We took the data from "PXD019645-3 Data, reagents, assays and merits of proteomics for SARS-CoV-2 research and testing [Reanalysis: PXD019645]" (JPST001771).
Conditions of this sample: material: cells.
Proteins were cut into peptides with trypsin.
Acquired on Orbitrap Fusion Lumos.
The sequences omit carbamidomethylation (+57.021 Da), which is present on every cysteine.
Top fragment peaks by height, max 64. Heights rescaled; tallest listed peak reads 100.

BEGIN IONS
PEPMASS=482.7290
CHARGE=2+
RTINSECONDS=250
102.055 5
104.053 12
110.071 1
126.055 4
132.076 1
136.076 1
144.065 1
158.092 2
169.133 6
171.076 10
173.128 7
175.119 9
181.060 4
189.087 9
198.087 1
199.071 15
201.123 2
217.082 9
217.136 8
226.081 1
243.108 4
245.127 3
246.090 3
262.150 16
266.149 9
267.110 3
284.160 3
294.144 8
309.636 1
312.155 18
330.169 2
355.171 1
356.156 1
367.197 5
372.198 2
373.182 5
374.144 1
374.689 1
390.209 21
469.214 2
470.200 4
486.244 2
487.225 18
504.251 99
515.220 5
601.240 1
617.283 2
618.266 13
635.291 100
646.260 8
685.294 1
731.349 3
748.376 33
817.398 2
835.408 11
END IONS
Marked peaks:
y1 +R 175.119
y2 +S 262.150
y3 +Q 390.209
y4 +N 504.251
y5 +M 635.291
y6 +L 748.376
y6²⁺ 374.689
y7 +S 835.408
b2 +ES 217.082
b3 +L 330.169
y1-NH3 158.092
y2-NH3 245.127
y3-H2O 372.198
y3-NH3 373.182
y4-H2O 486.244
y4-NH3 487.225
y5-H2O 617.283
y5-NH3 618.266
y5-NH3²⁺ 309.636
y6-NH3 731.349
y7-H2O 817.398
b2-H2O 199.071
b3-H2O 312.155
b6-H2O 685.294
a1 102.055
a2 189.087
internal-SL-CO 173.128
internal-SL 201.123
internal-NQ 243.108
internal-MN 246.090
Imm-M 104.053
Best match: ESLMNQSR (99%)
Modified residues: none
Formula: C37H65N13O15S
Theoretical neutral mass: 963.4444 Da
Error: -1.0 ppm
Bonds covered: 7 of 7
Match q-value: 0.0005